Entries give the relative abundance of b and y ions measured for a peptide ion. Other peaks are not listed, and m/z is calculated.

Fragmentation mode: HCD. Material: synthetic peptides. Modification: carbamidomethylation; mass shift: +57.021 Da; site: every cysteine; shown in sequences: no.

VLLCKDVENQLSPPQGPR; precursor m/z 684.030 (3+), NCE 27
213.160	27	b2
272.172	1	y2
277.656	3	y5^2
326.182	39	y6^2
326.244	6	b3
329.193	3	y3
369.698	6	y7^2
457.252	1	y4
479.257	1	b8^2
486.274	2	b4
536.279	6	b9^2
554.305	14	y5
600.308	27	b10^2
614.369	2	b5
651.357	96	y6
656.850	6	b11^2
700.366	5	b12^2
729.396	3	b6
738.389	100	y7
828.465	6	b7
851.473	31	y8
862.923	5	y15^2
919.465	14	y16^2
957.507	11	b8
976.007	2	y17^2
979.532	2	y9
1071.550	5	b9
1093.575	1	y10
1199.609	9	b10
1222.617	1	y11
1312.693	1	b11
1399.725	2	b12

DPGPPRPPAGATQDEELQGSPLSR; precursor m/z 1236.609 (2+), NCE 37
175.119	6	y1
472.288	5	y4
616.341	3	y6
744.400	2	y7
857.484	5	y8
926.955	6	y18^2
986.527	3	y9
1102.059	3	y21^2
1115.569	13	y10
1130.569	5	y22^2
1179.096	100	y23^2
1242.623	11	b13
1852.904	6	y18

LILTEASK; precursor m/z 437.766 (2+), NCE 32
147.113	4	y1
227.175	21	b2
234.145	16	y2
305.182	20	y3
434.225	13	y4
535.272	27	y5
648.356	100	y6
761.440	15	y7

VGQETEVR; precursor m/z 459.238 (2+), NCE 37
157.097	15	b2
175.119	34	y1
252.642	3	y4^2
274.187	32	y2
285.156	8	b3
403.230	18	y3
504.278	60	y4
633.320	61	y5
743.357	5	b7
761.379	15	y6
818.400	100	y7

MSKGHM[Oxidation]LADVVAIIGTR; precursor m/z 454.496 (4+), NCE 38
175.119	37	y1
219.080	6	b2
223.640	4	y4^2
276.167	6	y2
333.188	98	y3
344.649	7	b6^2
401.191	5	b7^2
436.710	8	b8^2
446.272	100	y4
494.223	62	b9^2
541.255	7	b5
543.757	18	b10^2
559.356	29	y5
630.393	26	y6
688.291	4	b6
872.412	4	b8
987.439	13	b9
1086.507	6	b10